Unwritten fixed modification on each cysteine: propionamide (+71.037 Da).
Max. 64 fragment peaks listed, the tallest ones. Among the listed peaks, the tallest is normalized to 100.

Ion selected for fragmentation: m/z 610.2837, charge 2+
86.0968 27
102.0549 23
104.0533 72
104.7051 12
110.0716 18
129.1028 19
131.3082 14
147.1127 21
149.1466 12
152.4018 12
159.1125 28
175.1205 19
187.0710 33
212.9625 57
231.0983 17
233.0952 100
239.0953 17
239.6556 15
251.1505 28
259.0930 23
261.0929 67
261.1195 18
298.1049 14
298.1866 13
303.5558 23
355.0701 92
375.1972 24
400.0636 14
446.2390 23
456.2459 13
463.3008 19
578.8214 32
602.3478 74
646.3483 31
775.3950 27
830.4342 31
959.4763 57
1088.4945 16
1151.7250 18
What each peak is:
147.11 → y1 +K
602.35 → y6
830.43 → y9 +GGN
959.48 → y10 +E
261.09 → b2 +ME
129.10 → y1-H2O
233.10 → a2
456.25 → PGSLT internal
86.10 → immonium L/I
102.05 → immonium E
104.05 → immonium M
Leading candidate: MEEGGNPGSLTK (0.90)
Error: -1.8 ppm
Share of listed intensity explained: 43%
Cleavages seen: 4 of 11
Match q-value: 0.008
From protein: Transmembrane protein 205 (TMEM205, Q32L10)
Protein's organism: Bos taurus
Neutral mass: 1218.553 Da
Order not shown by the fragments: M1-E2, G4-N6, P7-T11

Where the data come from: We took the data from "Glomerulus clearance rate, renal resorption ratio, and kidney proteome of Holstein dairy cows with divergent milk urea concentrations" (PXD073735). Organism of origin: Bos taurus. Recorded for this sample: strain: German Holstein; material: kidney cortex and medulla; medium: total mixed ration, 15% crude protein. Proteins were digested with trypsin. Run on Q Exactive HF.